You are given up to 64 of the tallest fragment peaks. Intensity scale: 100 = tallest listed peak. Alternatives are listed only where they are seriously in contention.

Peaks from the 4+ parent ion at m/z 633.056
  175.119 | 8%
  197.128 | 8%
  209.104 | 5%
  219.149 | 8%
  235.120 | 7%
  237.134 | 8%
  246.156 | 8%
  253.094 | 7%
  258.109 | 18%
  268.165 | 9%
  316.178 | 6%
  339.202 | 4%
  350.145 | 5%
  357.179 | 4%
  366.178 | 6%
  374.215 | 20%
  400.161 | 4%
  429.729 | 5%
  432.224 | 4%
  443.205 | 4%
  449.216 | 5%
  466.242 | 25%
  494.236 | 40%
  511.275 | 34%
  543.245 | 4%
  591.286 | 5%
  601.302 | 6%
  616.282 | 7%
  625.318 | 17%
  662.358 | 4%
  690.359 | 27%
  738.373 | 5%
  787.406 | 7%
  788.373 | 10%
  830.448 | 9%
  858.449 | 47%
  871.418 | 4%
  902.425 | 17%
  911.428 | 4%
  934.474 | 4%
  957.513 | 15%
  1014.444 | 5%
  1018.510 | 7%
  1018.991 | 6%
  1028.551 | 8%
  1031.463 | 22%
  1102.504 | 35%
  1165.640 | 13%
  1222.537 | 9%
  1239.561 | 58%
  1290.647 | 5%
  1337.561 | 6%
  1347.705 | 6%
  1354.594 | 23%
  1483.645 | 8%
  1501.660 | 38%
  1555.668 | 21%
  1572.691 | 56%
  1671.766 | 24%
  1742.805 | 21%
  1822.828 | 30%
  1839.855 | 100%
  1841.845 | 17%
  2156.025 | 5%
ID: GAEVHPVPAVAFDHAENYNHQAR [confident]
Elemental formula: C111H161N35O34
Calculated monoisotopic mass: 2528.1945 Da
Share of listed intensity explained: 89%
Backbone bonds with an ion: 20 of 22
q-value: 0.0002
Source protein: Cysteine synthase 1 (BJF96_g3152, A0A2J8C8U2)
Location: 140-162
Measured neutral mass: 2528.195 Da
Identified fragments:
  175.12 y(1)
  197.13 PV internal
  209.10 HA internal
  235.12 HP internal
  237.13 VH internal
  246.16 y(2)
  253.09 DH internal
  258.11 b(3)
  268.17 VPA internal
  339.20 PAVA internal
  357.18 b(4)
  366.18 EVH internal
  374.22 y(3)
  400.16 FDH internal
  429.73 b(9)(2+)
  443.21 y(7)-NH3(2+)
  466.24 a(5)
  494.24 b(5)
  511.28 y(4)
  543.25 y(9)-NH3(2+)
  591.29 b(6)
  601.30 PAVAFD internal
  625.32 y(5)
  690.36 b(7)
  787.41 b(8)
  788.37 y(6)
  830.45 a(9)
  858.45 b(9)
  871.42 b(17)(2+)
  902.43 y(7)
  911.43 y(16)-H2O(2+)
  957.51 b(10)
  1014.44 y(8)-NH3
  1028.55 b(11)
  1031.46 y(8)
  1102.50 y(9)
  1222.54 y(10)-NH3
  1239.56 y(10)
  1290.65 b(13)
  1337.56 y(11)-NH3
  1354.59 y(11)
  1483.65 y(12)-H2O
  1501.66 y(12)
  1555.67 y(13)-NH3
  1572.69 y(13)
  1671.77 y(14)
  1742.81 y(15)
  1822.83 y(16)-NH3
  1839.86 y(16)

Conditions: Sample source (organism): Verticillium dahliae JR2. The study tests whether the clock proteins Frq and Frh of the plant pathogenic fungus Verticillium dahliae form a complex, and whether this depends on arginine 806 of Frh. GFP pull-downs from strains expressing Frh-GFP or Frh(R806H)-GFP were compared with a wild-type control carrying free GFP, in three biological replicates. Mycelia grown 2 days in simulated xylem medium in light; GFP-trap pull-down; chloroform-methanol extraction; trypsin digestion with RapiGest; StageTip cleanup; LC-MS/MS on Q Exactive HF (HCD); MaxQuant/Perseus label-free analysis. The protein sample was treated with trypsin for digestion. MS/MS acquired on Q Exactive HF. Where isotope peaks gave a fragment's charge, it was converted to its singly charged m/z.